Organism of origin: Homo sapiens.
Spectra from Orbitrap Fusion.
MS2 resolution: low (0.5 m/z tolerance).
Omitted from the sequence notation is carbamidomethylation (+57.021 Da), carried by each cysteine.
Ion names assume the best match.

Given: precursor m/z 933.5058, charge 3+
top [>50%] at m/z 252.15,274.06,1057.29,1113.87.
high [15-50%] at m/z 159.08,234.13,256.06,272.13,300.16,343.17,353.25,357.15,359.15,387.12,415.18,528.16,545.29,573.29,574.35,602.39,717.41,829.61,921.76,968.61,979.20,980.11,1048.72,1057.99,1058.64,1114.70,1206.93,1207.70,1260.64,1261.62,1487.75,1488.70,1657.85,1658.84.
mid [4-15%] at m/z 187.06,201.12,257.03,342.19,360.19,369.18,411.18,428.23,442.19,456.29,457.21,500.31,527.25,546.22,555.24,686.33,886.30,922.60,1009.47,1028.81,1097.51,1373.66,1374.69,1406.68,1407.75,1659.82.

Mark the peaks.
252.15 y2
353.25 y3
602.39 y5
717.41 y6
968.61 y8
1097.51 y9
1260.64 y10
1373.66 y11
1487.75 y12
1657.85 y14
829.61 y14++
886.30 y15++
921.76 y16++
979.20 y17++
1028.81 y18++
1057.29 y19++
1113.87 y20++
1206.93 y21++
274.06 b3
387.12 b4
573.29 b5
686.33 b6
256.06 b3-H2O
369.18 b4-H2O
555.24 b5-H2O
1407.75 b14-H2O
545.29 a5
234.13 y2-H2O or y4++
359.15 y6++ or a4
1261.62 y10 isotope
1374.69 y11 isotope
1488.70 y12 isotope
1658.84 y14 isotope

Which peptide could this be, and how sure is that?
  GTDLWLGVDALGLNIYEK(+8.01)DDK(+8.01)LTPK(+8.01) | 0.99

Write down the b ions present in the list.
b3, b4, b5 and b6.

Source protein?
Ezrin (EZR, P15311), residues 213 to 237.

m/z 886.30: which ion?
You are looking at y15++ at m/z 886.30, which corresponds to the last 15 residues (LGLNIYEKDDKLTPK), charge 2+.

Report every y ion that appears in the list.
y2, y3, y5, y6, y8, y9, y10, y11, y12, y14, y15, y16, y17, y18, y19, y20 and y21.